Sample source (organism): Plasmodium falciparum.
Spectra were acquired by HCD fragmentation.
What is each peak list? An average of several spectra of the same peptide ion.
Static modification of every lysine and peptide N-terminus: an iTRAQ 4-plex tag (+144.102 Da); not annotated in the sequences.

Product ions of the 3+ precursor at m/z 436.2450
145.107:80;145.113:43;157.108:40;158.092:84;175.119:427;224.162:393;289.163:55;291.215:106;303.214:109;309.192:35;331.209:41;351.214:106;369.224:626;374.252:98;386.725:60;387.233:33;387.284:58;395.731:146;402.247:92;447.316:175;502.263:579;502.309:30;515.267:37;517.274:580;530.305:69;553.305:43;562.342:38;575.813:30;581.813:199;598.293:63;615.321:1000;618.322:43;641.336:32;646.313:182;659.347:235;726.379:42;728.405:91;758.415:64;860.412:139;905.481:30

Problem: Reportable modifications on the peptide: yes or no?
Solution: No, there is none to report.

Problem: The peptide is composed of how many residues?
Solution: Its length is 9 residues.

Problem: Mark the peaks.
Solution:
- y1, 175.119
- y2, 447.316
- y2²⁺, 224.162
- y3, 562.342
- y4²⁺, 331.209
- y5²⁺, 395.731
- y6, 905.481
- y8²⁺, 553.305
- b2, 289.163
- b3, 402.247
- b4, 517.274
- b5, 646.313
- b7, 860.412
- y1-H2O, 157.108
- y1-NH3, 158.092
- y5-H2O²⁺, 386.725
- a3, 374.252
- a5, 618.322
- cleaved tag, 145.107
- y5-H2O²⁺ M+1, 387.233

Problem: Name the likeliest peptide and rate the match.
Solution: GSIDEVDKR
Est. probability: 99%
Alternatives: none

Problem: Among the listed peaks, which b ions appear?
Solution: b2, b3, b4, b5 and b7.

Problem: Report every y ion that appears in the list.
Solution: y1, y2, y3, y4, y5, y6 and y8.

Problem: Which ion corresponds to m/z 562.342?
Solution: The identity of the m/z 562.342 peak is y3: the last 3 residues (DKR), charge 1+.